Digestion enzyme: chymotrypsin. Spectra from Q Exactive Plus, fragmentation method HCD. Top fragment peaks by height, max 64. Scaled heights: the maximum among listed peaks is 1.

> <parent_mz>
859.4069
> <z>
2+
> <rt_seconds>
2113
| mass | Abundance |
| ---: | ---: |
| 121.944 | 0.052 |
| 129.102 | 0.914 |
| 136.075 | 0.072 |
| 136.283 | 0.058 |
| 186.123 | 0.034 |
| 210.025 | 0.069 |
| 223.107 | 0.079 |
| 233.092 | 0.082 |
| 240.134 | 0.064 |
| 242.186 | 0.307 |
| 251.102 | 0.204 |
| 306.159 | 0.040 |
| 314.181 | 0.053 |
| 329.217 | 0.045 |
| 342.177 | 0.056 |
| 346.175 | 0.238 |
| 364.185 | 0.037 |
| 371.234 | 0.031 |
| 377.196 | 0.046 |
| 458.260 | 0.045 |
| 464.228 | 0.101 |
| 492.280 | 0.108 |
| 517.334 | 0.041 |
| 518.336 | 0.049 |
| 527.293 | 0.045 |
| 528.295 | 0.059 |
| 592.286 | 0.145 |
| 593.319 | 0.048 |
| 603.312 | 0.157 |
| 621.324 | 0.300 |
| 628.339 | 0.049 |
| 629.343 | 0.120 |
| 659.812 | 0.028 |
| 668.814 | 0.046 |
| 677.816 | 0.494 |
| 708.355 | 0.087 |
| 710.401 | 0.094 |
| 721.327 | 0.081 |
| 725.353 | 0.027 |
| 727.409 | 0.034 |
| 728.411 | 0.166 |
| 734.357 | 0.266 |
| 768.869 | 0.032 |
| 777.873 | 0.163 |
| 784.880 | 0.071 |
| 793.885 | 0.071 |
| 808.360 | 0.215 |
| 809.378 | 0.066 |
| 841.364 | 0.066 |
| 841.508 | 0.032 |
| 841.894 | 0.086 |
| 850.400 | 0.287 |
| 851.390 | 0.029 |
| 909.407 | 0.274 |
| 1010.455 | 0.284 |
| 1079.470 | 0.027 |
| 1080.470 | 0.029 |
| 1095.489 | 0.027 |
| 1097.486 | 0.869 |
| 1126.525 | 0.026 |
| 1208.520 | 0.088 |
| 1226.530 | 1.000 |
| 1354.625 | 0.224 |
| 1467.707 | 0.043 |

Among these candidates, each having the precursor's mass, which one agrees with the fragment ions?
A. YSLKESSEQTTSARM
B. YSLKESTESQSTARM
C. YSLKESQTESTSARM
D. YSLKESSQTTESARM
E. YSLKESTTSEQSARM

(E)
Matched b and y fragment ions: 17 for A, 17 for B, 17 for C, 17 for D and 22 for E.

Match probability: 0.99
Annotated peaks:
- 136.075: Y immonium
- 223.107: a2
- 233.092: b2-H2O
- 242.186: LK internal
- 251.102: b2
- 306.159: y2
- 329.217: SLK internal
- 346.175: b3-H2O
- 364.185: b3
- 377.196: y3
- 458.260: SLKE internal
- 464.228: y4
- 492.280: b4
- 592.286: y5
- 603.312: b5-H2O
- 621.324: b5
- 668.814: y12-H2O^2+
- 677.816: y12^2+
- 708.355: b6
- 721.327: y6
- 725.353: y13-H2O^2+
- 734.357: y13^2+
- 768.869: y14-H2O^2+
- 777.873: y14^2+
- 784.880: b14^2+
- 808.360: y7
- 850.400: precursor-H2O^2+
- 909.407: y8
- 1010.455: y9
- 1079.470: y10-H2O
- 1080.470: y10-NH3
- 1097.486: y10
- 1126.525: b10
- 1208.520: y11-H2O
- 1226.530: y11
- 1354.625: y12
- 1467.707: y13